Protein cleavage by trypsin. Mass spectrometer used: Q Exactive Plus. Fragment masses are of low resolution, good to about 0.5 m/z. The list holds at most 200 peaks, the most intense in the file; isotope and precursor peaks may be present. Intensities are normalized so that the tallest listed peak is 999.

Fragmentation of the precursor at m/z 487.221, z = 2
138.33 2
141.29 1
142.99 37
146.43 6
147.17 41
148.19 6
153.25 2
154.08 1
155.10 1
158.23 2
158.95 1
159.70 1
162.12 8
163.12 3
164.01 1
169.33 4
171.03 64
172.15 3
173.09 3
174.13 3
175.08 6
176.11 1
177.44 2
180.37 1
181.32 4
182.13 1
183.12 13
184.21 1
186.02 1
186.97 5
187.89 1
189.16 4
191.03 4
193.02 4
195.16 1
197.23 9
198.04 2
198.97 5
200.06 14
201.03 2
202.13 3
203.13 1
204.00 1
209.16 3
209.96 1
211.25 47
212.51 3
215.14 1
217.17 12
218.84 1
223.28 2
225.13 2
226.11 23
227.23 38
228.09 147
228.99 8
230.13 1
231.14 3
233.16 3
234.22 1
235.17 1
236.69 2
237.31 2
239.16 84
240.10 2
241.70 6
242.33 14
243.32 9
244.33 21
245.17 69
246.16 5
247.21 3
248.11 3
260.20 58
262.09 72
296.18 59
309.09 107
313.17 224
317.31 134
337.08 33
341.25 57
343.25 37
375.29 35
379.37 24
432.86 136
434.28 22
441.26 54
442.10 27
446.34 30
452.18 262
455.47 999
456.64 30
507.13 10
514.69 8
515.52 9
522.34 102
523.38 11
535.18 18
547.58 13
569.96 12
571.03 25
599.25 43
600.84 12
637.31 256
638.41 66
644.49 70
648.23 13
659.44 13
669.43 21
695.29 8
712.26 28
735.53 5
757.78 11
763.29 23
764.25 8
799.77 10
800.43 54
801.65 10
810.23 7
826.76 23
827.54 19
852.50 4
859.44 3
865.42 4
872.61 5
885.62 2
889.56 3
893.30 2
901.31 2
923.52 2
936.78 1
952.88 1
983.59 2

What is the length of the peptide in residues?
Length: 7 residues.

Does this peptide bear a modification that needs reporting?
Yes: acetylation on the N-terminus.

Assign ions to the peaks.
147.17 y1, 262.09 y2, 375.29 y3, 522.34 y4, 637.31 y5, 800.43 y6, 337.08 b2, 452.18 b3, 599.25 b4, 712.26 b5, 245.17 y2-NH3, 434.28 b3-H2O, 309.09 a2, 523.38 y4 M+1, 638.41 y5 M+1

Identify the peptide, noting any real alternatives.
[Acetyl]-MYDFLDK
Assignment confidence: fairly confident

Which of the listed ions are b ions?
b2, b3, b4 and b5.

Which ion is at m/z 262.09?
It is y2 at m/z 262.09: the last 2 residues (DK), charge 1+.